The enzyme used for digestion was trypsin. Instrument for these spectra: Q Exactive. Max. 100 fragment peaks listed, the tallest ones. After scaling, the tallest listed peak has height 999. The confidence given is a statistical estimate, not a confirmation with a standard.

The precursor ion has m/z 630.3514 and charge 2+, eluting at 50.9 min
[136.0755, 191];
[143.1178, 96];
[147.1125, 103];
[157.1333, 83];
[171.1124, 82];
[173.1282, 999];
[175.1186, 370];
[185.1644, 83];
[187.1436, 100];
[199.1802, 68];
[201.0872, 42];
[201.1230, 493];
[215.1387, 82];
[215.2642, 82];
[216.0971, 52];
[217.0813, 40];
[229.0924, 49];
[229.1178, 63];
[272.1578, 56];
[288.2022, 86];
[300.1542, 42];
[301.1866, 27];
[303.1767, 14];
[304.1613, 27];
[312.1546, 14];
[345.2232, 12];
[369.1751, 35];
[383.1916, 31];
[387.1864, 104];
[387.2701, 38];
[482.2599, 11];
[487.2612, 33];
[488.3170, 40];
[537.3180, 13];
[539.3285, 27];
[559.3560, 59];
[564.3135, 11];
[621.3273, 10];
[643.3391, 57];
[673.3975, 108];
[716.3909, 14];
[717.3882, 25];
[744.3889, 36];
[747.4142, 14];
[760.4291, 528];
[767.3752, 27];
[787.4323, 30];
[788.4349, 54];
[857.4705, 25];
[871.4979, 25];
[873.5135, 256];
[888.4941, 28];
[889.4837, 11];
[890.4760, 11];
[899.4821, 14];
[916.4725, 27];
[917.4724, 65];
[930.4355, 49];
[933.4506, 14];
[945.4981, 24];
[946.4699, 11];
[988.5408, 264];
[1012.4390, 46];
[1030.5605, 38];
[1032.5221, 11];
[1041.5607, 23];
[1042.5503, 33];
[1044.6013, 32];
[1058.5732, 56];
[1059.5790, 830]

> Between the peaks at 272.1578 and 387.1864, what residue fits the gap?
Gap: 115.0286 | Match: aspartate (D) | Residue mass: 115.0269

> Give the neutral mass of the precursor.
Neutral mass = 2 × (m/z − 1.00728) = 1258.688 Da.

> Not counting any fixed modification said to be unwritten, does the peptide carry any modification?
No, nothing to report.

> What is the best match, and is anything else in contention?
TVADISNATVLR
ID confidence: 0.99
Competing matches: none

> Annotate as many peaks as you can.
175.1186 = y1, 288.2022 = y2, 387.2701 = y3, 488.3170 = y4, 559.3560 = y5, 673.3975 = y6, 760.4291 = y7, 873.5135 = y8, 988.5408 = y9, 1059.5790 = y10, 201.1230 = b2, 272.1578 = b3, 387.1864 = b4, 1041.5607 = y10-H2O, 1042.5503 = y10-NH3, 369.1751 = b4-H2O, 482.2599 = b5-H2O, 173.1282 = a2, 143.1178 = VA-CO internal, 171.1124 = VA internal, 229.1178 = DI internal, 300.1542 = ADI internal

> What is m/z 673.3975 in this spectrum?
m/z 673.3975 is labelled y6, which refers to the last 6 residues (NATVLR), charge 1+.

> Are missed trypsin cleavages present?
No missed cleavages.

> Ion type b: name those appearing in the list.
b2, b3 and b4.